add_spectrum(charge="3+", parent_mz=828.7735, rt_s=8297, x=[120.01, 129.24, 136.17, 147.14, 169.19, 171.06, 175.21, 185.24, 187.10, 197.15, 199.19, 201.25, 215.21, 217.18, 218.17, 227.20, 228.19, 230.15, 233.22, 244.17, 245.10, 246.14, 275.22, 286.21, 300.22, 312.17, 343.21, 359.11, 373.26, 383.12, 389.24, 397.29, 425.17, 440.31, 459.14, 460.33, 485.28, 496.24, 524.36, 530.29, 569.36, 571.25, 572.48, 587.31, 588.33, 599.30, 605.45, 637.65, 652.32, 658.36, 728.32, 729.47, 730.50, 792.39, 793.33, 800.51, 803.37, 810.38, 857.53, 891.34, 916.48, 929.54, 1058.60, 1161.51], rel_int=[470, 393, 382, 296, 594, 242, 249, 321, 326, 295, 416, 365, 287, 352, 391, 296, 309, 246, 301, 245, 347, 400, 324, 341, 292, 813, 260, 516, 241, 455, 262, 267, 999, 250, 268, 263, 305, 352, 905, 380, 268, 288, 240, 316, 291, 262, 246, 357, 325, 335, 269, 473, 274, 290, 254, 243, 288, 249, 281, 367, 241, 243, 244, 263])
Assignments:
ion	m/z
Imm-F	120.01
y1	147.14
a2	169.19
b2	197.15
y4²⁺	230.15
y2	275.22
b3	312.17
b4	425.17
y4	459.14
b5	524.36
y5	530.29
b6 or y12²⁺	652.32
y7	792.39
y8	891.34
What it could be:
- [Delta:H(2)C(2)]-AVDLVQPFVEGLADIVDM[Oxidation]AAIQK, good, 90%
Mods: an acetaldehyde adduct on the N-terminus and oxidation on M18 | Mass error: +0.2 ppm | Backbone bonds with an ion: 10 of 22 | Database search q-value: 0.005

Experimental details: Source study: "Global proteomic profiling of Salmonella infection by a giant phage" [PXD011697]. Sample species: Salmonella phage SPN3US. Sample details: material: cells; medium: M9CA medium with glucose. Peptides were generated by digestion with trypsin. Tandem mass spectra were obtained on Orbitrap Fusion Lumos. MS2 resolution: low (0.5 m/z tolerance).